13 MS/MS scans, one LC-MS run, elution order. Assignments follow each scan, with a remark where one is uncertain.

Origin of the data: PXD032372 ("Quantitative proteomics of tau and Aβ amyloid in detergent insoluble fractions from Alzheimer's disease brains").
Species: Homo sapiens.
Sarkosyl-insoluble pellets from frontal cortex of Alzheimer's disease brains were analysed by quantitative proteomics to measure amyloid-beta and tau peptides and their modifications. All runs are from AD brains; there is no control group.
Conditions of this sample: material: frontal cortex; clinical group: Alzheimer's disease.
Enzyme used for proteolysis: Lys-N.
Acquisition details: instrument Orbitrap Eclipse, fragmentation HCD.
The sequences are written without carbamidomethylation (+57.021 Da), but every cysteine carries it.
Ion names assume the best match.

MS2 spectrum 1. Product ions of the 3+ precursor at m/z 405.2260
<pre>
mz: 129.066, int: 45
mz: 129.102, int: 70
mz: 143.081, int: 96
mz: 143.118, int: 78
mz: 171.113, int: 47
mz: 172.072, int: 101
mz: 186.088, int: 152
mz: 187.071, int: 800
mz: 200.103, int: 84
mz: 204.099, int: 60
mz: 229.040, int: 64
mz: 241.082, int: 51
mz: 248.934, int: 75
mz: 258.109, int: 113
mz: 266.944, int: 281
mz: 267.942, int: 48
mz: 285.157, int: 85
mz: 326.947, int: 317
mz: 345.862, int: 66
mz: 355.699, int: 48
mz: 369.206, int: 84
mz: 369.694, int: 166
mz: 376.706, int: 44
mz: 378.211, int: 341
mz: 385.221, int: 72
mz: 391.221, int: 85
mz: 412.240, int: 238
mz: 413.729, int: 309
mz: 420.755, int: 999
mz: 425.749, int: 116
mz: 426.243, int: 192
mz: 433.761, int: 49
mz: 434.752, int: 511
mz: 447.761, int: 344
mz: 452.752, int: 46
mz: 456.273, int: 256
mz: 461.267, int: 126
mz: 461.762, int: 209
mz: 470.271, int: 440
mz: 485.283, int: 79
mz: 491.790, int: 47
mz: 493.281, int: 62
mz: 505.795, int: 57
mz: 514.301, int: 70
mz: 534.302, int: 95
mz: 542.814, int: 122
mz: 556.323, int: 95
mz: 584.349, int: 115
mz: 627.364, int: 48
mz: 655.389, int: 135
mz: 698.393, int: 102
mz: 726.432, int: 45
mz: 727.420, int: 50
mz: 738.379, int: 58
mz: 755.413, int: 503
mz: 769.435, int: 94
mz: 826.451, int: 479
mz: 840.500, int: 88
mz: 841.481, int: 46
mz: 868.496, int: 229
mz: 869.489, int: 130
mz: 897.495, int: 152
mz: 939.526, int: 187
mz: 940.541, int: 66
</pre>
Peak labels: 204.10 y2 +QG, 485.28 b4, 584.35 b5 +V, 698.39 b6 +N, 755.41 b7 +G, 378.21 b7²⁺, 868.50 b8 +L, 434.75 b8²⁺, 939.53 b9 +A, 470.27 b9²⁺, 505.80 b10²⁺ +A, 186.09 y2-H2O, 187.07 y2-NH3, 258.11 y3-NH3, 738.38 b7-NH3, 369.21 b7-H2O²⁺, 369.69 b7-NH3²⁺, 425.75 b8-H2O²⁺, 426.24 b8-NH3²⁺, 461.27 b9-H2O²⁺, 461.76 b9-NH3²⁺, 727.42 a7, 840.50 a8, 143.08 internal-AA, 143.12 internal-GL-CO, 171.11 internal-GL, 172.07 internal-NG, 200.10 internal-AQ, 285.16 internal-NGL
Likeliest peptide: KRAEVNGLAAQG (confidence 99%)
Modified residues: none | Precursor error: -1.1 ppm | Measured neutral mass: 1212.656 Da

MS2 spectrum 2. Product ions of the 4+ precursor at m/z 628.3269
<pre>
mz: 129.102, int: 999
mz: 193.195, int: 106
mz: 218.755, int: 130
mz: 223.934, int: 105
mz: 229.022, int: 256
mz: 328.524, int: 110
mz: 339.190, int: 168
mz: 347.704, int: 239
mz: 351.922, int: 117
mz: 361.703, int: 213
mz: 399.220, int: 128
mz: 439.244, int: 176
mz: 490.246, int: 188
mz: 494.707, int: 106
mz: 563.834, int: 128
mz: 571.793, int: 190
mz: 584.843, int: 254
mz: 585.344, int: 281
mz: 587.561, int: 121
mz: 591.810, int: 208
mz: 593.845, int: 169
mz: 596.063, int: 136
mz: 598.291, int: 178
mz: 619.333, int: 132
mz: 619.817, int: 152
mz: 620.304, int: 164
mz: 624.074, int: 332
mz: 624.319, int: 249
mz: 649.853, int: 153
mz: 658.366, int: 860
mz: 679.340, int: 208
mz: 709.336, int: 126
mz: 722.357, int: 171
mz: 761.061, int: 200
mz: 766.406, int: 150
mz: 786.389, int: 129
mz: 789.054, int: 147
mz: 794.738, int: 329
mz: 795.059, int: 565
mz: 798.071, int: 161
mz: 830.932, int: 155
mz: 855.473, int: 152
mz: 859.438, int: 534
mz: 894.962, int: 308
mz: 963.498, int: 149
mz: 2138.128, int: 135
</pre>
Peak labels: 658.37 y11²⁺, 439.24 y11³⁺, 766.41 y13²⁺ +TD, 830.93 y14²⁺ +E, 859.44 y15²⁺ +G, 894.96 y16²⁺ +A, 963.50 y17²⁺ +H, 761.06 y20³⁺ +VQQ, 794.74 y21³⁺ +T, 585.34 b5, 361.70 b6²⁺ +H, 490.25 b9²⁺ +AGE, 598.29 b11²⁺ +TD, 649.85 y11-NH3²⁺, 624.07 prec-NH3⁴⁺, 624.32 prec-NH3⁴⁺ 13C
Likeliest peptide: KTVQQHAGETDPVTTMRAVRRE (confidence 90%)
Modified residues: none | Precursor error: -1.4 ppm | Measured neutral mass: 2509.278 Da

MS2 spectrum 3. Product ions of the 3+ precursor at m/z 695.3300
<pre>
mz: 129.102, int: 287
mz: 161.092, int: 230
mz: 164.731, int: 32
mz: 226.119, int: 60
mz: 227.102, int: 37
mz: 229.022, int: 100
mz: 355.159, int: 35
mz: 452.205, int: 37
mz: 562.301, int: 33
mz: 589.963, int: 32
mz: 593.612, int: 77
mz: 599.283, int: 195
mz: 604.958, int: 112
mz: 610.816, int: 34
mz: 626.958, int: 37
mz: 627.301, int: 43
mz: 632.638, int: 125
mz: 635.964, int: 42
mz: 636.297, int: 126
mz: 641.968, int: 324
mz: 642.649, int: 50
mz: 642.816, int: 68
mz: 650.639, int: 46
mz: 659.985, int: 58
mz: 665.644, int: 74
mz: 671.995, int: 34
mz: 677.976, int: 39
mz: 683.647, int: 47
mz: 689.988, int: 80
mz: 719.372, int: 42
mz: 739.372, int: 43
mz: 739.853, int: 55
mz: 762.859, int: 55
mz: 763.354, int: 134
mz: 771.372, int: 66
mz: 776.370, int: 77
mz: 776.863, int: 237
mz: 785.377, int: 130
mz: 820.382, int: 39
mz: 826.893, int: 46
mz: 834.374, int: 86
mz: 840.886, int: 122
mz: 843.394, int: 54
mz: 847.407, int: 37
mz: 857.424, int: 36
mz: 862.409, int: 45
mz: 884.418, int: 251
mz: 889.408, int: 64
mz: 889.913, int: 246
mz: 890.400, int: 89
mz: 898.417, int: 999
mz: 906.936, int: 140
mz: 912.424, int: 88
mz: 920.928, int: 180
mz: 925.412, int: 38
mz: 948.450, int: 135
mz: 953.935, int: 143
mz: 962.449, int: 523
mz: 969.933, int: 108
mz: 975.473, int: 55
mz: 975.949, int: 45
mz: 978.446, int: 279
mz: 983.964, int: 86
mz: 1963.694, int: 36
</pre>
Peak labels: 161.09 y2 +AA, 739.37 y13²⁺, 847.41 y15²⁺ +SE, 920.93 y16²⁺ +F, 978.45 y17²⁺ +D, 785.38 b13²⁺, 898.42 b15²⁺ +PE, 962.45 b16²⁺ +Q, 912.42 y16-NH3²⁺, 969.93 y17-NH3²⁺, 226.12 b2-H2O, 227.10 b2-NH3, 776.37 b13-H2O²⁺, 776.86 b13-NH3²⁺, 889.41 b15-H2O²⁺, 889.91 b15-NH3²⁺, 953.94 b16-NH3²⁺, 355.16 internal-PEQ
Likeliest peptide: KDFSESRNNRFSTPEQAA (confidence 90%)
Modified residues: none | Precursor error: -1.8 ppm | Measured neutral mass: 2082.968 Da

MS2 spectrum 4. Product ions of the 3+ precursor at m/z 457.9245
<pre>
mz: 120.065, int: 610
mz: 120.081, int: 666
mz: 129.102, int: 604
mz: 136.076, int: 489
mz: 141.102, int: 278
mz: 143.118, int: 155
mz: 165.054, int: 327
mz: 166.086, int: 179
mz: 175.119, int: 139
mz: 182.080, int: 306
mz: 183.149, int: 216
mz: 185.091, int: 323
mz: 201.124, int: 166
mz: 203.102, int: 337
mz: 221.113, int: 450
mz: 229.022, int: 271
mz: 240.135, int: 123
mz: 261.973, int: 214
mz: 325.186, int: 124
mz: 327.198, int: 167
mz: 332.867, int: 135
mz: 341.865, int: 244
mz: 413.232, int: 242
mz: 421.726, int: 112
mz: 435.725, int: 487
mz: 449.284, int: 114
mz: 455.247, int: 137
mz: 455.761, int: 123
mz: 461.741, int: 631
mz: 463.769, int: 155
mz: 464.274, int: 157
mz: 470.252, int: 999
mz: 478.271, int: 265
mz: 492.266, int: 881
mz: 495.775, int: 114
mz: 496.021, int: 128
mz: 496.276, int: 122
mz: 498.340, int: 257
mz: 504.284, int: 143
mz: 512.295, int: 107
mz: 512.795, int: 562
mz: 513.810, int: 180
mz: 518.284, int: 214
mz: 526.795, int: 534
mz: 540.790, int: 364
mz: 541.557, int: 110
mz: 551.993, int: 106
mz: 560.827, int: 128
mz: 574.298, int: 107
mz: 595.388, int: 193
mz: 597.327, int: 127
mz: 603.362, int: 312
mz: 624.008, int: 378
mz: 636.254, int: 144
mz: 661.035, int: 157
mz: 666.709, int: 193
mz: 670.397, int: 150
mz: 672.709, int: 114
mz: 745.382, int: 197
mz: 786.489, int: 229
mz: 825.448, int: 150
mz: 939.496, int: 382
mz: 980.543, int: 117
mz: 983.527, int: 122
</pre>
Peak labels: 120.07 y1 +T, 221.11 y2 +T, 413.23 b7²⁺, 939.50 b8 +N, 470.25 b8²⁺, 526.80 b9²⁺ +I, 203.10 y2-H2O, 461.74 b8-NH3²⁺, 518.28 b9-NH3²⁺, 325.19 internal-PIN
Likeliest peptide: KDRQSPINIVTT (confidence 90%)
Modified residues: none | Precursor error: -0.1 ppm | Measured neutral mass: 1370.752 Da

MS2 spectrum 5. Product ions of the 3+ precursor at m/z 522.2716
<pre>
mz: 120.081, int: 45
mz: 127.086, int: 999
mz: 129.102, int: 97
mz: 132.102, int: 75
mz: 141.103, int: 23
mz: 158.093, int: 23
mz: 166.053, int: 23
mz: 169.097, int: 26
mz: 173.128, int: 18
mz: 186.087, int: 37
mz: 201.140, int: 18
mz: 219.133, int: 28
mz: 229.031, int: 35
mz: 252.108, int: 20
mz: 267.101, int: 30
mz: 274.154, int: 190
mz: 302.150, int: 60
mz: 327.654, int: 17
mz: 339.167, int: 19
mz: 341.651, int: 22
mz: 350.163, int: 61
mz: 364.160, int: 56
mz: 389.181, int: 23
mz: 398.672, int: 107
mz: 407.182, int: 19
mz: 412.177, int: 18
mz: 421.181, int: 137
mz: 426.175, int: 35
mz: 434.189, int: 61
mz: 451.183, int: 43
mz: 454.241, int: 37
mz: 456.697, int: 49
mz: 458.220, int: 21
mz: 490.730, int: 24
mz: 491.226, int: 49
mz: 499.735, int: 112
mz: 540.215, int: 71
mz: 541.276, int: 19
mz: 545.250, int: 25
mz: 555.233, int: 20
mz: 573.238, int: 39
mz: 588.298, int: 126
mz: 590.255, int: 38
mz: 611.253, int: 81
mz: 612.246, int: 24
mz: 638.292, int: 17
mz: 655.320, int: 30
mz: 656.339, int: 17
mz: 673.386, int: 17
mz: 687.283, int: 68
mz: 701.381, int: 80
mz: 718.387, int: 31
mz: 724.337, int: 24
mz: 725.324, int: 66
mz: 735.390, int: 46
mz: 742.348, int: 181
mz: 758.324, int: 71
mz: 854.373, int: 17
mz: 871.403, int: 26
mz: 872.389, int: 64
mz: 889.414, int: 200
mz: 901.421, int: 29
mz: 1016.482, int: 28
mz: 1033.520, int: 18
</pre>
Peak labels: 132.10 y1 +L, 219.13 y2 +S, 735.39 y7, 588.30 b6, 701.38 b7 +L, 1016.48 b10 +EGE, 169.10 b2-NH3, 141.10 b3-H2O²⁺, 673.39 a7
Likeliest peptide: KGLSSDLEGEKTTSL (confidence 90%)
Modified residues: none | Precursor error: -4.0 ppm | Measured neutral mass: 1563.793 Da

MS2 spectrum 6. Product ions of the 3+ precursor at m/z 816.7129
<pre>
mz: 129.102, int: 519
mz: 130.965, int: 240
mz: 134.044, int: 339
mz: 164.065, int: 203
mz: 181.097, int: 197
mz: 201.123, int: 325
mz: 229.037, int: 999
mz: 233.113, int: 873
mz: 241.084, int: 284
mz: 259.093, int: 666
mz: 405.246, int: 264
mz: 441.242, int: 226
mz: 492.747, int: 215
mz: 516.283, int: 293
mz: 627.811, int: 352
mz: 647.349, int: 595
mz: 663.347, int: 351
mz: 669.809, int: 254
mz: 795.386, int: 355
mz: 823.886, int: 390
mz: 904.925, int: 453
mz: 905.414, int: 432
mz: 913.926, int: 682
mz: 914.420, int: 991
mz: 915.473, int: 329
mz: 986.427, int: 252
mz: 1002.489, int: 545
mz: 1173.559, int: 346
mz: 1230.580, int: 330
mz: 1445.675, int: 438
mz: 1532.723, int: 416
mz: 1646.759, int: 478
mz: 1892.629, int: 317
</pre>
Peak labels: 134.04 y1 +D, 233.11 y2 +V, 405.25 b3 +KLY, 647.35 b6 +QGG, 915.47 b10, 1002.49 b11 +S, 1173.56 b14 +GGG, 1230.58 b15 +G, 1445.68 b18 +SGA, 1532.72 b19 +S, 1646.76 b21 +GG, 823.89 b21²⁺, 516.28 b4-NH3, 492.75 b11-H2O²⁺, 913.93 b23-H2O²⁺, 914.42 b23-NH3²⁺, 259.09 internal-EE
Likeliest peptide: KLYQGGPGGGSGGGGSGASGGPTIEEVD (confidence 90%)
Modified residues: none | Precursor error: -1.3 ppm | Measured neutral mass: 2447.117 Da

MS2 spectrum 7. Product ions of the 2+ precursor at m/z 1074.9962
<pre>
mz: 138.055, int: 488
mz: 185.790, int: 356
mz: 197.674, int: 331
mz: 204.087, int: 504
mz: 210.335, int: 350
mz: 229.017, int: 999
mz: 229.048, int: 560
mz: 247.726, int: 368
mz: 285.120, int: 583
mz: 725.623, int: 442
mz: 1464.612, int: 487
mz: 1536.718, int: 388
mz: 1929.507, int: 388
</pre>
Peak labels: 285.12 y2 +HE, 1464.61 y12
Likeliest peptide: KDVATVAFCDAQSTQEIHE (confidence 60%)
Measured neutral mass: 2147.978 Da

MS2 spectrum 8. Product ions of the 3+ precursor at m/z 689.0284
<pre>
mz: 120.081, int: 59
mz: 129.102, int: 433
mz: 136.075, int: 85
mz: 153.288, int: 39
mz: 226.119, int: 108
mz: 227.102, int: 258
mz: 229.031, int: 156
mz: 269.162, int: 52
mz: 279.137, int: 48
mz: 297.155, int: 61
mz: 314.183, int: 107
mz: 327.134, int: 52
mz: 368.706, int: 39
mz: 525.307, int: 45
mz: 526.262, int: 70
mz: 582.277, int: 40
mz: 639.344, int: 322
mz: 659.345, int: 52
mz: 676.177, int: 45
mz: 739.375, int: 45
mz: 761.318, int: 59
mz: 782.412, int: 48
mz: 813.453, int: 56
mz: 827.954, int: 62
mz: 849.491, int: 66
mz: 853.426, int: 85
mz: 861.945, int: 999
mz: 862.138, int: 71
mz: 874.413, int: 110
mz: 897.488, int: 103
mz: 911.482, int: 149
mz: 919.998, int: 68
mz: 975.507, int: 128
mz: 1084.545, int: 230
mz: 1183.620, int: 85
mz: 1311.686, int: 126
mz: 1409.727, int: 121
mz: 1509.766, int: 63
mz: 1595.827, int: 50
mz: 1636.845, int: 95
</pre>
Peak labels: 314.18 b3 +KAN, 526.26 b5 +PD, 639.34 b6 +L, 368.71 b7²⁺ +P, 849.49 b8 +I, 861.95 b15²⁺, 911.48 b16²⁺ +V, 975.51 b17²⁺ +Q, 226.12 y2-H2O, 227.10 y2-NH3, 1311.69 y11-H2O, 1409.73 y12-NH3, 1636.85 y14-H2O, 297.16 b3-NH3, 853.43 b15-NH3²⁺
Likeliest peptide: KANPDLPILIRECSDVQP (confidence 90%)
Modified residues: only the fixed ones | Precursor error: -1.9 ppm | Measured neutral mass: 2064.063 Da

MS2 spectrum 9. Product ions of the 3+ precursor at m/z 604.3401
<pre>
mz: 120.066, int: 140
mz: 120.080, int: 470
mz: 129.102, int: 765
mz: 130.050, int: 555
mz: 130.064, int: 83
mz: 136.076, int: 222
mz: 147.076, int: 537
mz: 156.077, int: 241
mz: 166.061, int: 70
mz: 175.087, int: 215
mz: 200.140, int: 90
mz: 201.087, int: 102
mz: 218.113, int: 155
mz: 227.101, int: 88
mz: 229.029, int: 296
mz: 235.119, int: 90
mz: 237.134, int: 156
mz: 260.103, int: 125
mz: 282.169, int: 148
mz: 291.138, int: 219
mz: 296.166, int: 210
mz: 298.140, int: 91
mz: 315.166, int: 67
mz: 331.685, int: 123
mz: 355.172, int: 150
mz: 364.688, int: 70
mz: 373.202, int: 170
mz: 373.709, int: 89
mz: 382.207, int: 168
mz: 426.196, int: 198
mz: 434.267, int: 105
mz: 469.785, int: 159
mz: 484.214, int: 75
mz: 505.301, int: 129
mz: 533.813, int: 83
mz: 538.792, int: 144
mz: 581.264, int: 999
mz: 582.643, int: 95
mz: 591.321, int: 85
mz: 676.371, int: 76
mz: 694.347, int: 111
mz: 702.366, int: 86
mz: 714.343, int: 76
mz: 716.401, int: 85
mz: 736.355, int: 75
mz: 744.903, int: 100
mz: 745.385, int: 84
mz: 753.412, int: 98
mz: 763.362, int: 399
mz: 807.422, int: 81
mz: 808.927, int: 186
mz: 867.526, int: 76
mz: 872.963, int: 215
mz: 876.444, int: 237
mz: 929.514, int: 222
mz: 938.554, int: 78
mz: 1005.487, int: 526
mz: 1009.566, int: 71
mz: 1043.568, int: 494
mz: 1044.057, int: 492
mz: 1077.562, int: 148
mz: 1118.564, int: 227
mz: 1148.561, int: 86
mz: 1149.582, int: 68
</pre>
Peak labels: 120.07 y1 +T, 591.32 b5, 296.17 b5²⁺, 331.69 b6²⁺ +A, 382.21 b7²⁺ +T, 538.79 b10²⁺ +IAE, 716.40 b13²⁺ +IKN, 373.20 b7-H2O²⁺, 929.51 b9-H2O, 120.08 immonium F
Likeliest peptide: KVEPHATIAEIKNLFT (confidence 90%)
Modified residues: none | Precursor error: -0.2 ppm | Measured neutral mass: 1809.998 Da
Likely interfering peptide: KIYGADDIELLPEAQH (3+), giving 156.08 y1, 355.17 y3, 484.21 y4, 581.26 y5, 694.35 y6, 763.36 b7, 876.44 b8, 1005.49 b9

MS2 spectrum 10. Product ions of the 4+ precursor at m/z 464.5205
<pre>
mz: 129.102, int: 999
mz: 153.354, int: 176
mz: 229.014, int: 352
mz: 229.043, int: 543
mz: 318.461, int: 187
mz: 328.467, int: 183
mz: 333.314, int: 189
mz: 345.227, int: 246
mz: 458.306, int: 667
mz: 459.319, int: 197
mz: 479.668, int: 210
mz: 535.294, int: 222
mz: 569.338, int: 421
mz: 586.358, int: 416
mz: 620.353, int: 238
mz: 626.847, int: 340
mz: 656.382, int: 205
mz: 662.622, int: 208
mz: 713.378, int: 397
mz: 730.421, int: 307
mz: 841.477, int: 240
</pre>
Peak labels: 345.23 y3 +RVA, 458.31 y4 +L, 586.36 y5 +Q, 713.38 b6, 841.48 b7 +K, 535.29 b9²⁺ +VE, 569.34 y5-NH3, 656.38 y6-NH3, 626.85 b11-NH3²⁺
Likeliest peptide: KQLDDLKVELSQLRVA (confidence 90%)
Modified residues: none | Precursor error: -2.5 ppm | Measured neutral mass: 1854.053 Da

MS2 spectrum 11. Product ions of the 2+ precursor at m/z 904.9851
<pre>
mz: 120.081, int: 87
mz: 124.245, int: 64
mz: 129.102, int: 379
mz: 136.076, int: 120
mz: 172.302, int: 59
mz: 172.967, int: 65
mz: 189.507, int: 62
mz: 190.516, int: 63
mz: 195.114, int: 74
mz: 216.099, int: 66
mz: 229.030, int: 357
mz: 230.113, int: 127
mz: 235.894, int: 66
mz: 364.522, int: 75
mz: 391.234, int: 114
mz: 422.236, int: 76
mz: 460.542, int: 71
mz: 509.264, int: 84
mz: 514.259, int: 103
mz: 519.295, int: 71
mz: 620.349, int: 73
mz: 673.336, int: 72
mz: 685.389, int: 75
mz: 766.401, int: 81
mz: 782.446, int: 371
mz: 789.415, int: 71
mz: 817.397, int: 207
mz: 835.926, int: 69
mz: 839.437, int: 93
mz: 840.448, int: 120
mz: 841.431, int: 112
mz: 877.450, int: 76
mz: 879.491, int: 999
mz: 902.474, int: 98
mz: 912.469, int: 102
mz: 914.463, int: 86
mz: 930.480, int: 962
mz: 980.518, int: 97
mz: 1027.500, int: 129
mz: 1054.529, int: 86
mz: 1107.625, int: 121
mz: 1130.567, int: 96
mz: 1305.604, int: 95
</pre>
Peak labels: 685.39 y6, 782.45 y7 +P, 879.49 y8 +P, 817.40 b7, 930.48 b8 +L, 839.44 b15²⁺, 912.47 b8-H2O, 766.40 b14-H2O²⁺, 195.11 internal-PP, 230.11 internal-QT, 391.23 internal-PPPV, 519.30 internal-PPPVQ
Likeliest peptide: KETSEELLPPPVQTQI (confidence 90%)
Modified residues: none | Precursor error: -0.6 ppm | Measured neutral mass: 1807.956 Da

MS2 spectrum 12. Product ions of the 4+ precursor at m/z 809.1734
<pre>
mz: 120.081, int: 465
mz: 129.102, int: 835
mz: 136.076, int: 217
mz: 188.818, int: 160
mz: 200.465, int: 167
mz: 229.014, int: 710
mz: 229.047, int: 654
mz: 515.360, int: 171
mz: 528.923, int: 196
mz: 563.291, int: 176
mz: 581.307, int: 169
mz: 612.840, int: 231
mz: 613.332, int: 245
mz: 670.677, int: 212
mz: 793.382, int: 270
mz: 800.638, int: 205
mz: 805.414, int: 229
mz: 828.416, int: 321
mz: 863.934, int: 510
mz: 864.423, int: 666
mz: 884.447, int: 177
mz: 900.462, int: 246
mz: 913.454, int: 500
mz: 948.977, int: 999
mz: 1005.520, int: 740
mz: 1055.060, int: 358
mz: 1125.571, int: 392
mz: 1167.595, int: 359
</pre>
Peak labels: 528.92 y13³⁺, 828.42 y14²⁺ +A, 863.93 y15²⁺ +A, 913.45 y16²⁺ +V, 948.98 y17²⁺ +A, 1005.52 y18²⁺ +L, 670.68 y18³⁺, 1055.06 y19²⁺ +V, 1167.60 y21²⁺ +PQ, 884.45 y24³⁺ +SDD, 900.46 b8, 1125.57 b10 +PQ, 563.29 b10²⁺, 136.08 immonium Y
Likeliest peptide: KLLEVSDDPQVLAVAAHDVGEYVRHYPRG (confidence 90%)
Modified residues: none | Precursor error: +0.5 ppm | Measured neutral mass: 3232.664 Da

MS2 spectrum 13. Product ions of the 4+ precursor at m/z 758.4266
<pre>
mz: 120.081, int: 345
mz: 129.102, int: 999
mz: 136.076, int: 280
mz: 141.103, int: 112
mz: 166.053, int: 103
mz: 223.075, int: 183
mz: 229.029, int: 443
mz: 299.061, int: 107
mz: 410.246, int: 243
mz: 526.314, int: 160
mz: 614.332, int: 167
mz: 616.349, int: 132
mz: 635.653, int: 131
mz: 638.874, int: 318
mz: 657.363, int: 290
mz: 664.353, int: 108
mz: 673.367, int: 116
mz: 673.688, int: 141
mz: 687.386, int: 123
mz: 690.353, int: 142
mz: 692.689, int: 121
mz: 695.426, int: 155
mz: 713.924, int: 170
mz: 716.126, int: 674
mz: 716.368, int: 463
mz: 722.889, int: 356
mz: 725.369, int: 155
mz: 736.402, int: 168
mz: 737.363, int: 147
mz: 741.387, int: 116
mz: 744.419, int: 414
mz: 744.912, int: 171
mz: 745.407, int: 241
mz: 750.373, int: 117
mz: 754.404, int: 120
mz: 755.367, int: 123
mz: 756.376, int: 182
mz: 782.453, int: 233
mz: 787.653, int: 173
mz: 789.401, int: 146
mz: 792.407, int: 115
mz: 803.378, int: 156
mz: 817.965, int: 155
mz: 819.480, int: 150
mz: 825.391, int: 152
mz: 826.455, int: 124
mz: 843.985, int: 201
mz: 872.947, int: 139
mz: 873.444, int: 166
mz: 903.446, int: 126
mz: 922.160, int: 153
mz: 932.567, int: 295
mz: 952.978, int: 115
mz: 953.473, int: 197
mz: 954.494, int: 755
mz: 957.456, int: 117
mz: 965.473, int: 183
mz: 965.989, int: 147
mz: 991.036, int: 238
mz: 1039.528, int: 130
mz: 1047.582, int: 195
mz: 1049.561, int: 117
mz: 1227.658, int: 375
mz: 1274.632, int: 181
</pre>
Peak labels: 745.41 y7, 1227.66 y12, 614.33 y12²⁺, 526.31 b11²⁺, 638.87 b13²⁺ +PQ, 695.43 b14²⁺ +L, 843.99 b17-H2O²⁺
Likeliest peptide: KGGKPGLTIQAPQLEVSVPSANIEGLEGKL (confidence 60%)
Measured neutral mass: 3029.677 Da